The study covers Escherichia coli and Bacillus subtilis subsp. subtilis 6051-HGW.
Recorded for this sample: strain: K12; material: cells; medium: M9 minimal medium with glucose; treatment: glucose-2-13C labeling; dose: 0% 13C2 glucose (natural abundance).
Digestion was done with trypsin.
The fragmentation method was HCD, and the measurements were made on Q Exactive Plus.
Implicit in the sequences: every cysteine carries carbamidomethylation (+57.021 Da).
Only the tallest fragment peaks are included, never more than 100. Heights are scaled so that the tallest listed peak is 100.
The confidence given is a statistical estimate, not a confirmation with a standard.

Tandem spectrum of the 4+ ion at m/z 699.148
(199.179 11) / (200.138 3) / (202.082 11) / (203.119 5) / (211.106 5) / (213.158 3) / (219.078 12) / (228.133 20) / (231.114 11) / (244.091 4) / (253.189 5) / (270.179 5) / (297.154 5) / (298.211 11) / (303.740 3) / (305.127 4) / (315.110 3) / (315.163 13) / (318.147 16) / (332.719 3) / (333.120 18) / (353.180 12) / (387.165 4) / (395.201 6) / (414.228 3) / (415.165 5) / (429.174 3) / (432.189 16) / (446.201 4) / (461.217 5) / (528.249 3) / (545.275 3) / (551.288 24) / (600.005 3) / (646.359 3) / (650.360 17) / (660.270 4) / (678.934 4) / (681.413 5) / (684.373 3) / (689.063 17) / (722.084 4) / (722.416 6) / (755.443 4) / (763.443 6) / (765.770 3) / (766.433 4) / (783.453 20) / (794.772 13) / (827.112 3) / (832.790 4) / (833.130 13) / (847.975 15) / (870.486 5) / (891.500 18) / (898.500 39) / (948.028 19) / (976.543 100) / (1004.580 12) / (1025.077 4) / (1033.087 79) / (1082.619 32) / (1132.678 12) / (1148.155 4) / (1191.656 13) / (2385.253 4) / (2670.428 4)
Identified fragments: y18 2+ = 976.543 | y19 2+ = 1033.087 | y16 2+ = 898.500 | y20 2+ = 1082.619 | y5 = 551.288 | y14 2+ = 783.453 | int. LN = 228.133 | y17 2+ = 948.028 | int. NSM = 333.120 | y8 = 891.500 | y6 = 650.360 | y19 3+ = 689.063 | int. SMV = 318.147 | int. NSMV = 432.189 | y15 2+ = 847.975 | int. LNS = 315.163 | y22 3+ = 794.772 | y22 2+ = 1191.656 | y10 = 1132.678 | y9 = 1004.580 | int. SM = 219.078 | b3 = 298.211 | int. NS = 202.082 | int. MV = 231.114 | y20 3+ iso1 = 722.416 | y3 = 395.201 | y7 = 763.443 | int. LNS-H2O = 297.154 | y12 2+ = 681.413 | y24 3+ = 870.486 | int. MV-CO = 203.119 | int. VIG = 270.179 | y21 2+ = 1148.155 | y20 3+ = 722.084 | y23 3+ = 832.790 | y21 3+ = 765.770 | int. NSM-H2O = 315.110 | int. LN-CO = 200.138 | int. VI = 213.158
Interpretation: ALLNSMVIGVTEGFTKKLQLVGVGYR
Posterior probability: 99%
Formula: C127H213N33O35S
Calculated monoisotopic mass: 2792.5623 Da
Intensity explained: 83%
Cleavages seen: 19 of 25
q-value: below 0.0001
Protein: Large ribosomal subunit protein uL6 (rplF, P0AG57)
Location: 70-95
Order taken from the database: A1-L2, G13-F14, T15-K16, G22-V23, G24-R26